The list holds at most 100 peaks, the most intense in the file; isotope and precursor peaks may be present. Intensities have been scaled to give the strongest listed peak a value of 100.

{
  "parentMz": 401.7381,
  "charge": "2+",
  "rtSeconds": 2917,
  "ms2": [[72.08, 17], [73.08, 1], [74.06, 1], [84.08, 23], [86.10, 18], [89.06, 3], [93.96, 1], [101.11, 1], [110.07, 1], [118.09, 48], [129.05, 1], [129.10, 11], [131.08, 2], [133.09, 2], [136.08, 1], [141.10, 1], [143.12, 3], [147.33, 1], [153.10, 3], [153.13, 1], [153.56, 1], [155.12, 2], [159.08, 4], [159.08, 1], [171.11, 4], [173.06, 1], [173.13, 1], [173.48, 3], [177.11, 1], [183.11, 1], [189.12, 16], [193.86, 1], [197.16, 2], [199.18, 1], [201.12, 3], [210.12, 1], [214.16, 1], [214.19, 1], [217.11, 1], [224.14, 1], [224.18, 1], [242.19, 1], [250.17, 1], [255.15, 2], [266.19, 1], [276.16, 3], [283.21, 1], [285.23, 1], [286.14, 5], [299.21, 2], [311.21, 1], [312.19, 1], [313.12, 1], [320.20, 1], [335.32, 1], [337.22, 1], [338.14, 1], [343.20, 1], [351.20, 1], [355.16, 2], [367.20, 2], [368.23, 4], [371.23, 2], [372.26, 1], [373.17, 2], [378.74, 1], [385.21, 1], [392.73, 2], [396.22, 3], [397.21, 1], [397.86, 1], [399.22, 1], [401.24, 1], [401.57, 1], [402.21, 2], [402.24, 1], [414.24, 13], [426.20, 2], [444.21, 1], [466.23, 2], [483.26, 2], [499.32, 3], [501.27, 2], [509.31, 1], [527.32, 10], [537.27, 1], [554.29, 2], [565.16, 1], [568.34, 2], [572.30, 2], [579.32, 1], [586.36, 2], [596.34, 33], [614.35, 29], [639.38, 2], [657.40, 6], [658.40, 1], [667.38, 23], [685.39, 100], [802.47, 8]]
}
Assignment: KLGDISAV, probability 0.95
Molecular formula: C35H63N9O12 | Calculated monoisotopic mass: 801.4596 Da | Error: +2.5 ppm | Explained intensity: 81% | Backbone bonds with an ion: 6 of 7 | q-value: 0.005 | Source protein: Pleckstrin homology domain-containing family M member 2 (PLEKHM2, Q8IWE5) | Residues: 917-924 | Organism: Homo sapiens
Annotated peaks: 118.09 [y1+], 189.12 [y2+], 276.16 [y3+], 242.19 [b2+], 299.21 [b3+], 414.24 [b4+], 527.32 [b5+], 614.35 [b6+], 685.39 [b7+], 343.20 [b7++], 171.11 [y2-H2O+], 371.23 [y4-H2O+], 224.18 [b2-H2O+], 396.22 [b4-H2O+], 397.21 [b4-NH3+], 509.31 [b5-H2O+], 596.34 [b6-H2O+], 667.38 [b7-H2O+], 101.11 [a1+], 214.19 [a2+], 499.32 [a5+], 586.36 [a6+], 657.40 [a7+], 392.73 [p-H2O++], 802.47 [p+], 131.08 [internal-SA-CO], 159.08 [internal-SA], 173.06 [internal-GD], 173.13 [internal-IS-CO], 183.11 [internal-IS-H2O], 201.12 [internal-IS], 286.14 [internal-LGD], 373.17 [internal-GDIS], 399.22 [internal-LGDI], 72.08 [Imm-V], 84.08 [Imm-K-NH3], 86.10 [Imm-L/I], 658.40 [a7+ 13C]

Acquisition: Organism: Homo sapiens. Sample conditions: run type: fraction series; strain: SK-N-MC expressing HLA-A*02:01; material: cells; health: Ewing sarcoma; treatment: untreated; extract: HLA class I peptides (bb7.2 immunoprecipitation); fraction: 6. Undigested sample; no protease applied. The mass spectrometer was Orbitrap Fusion.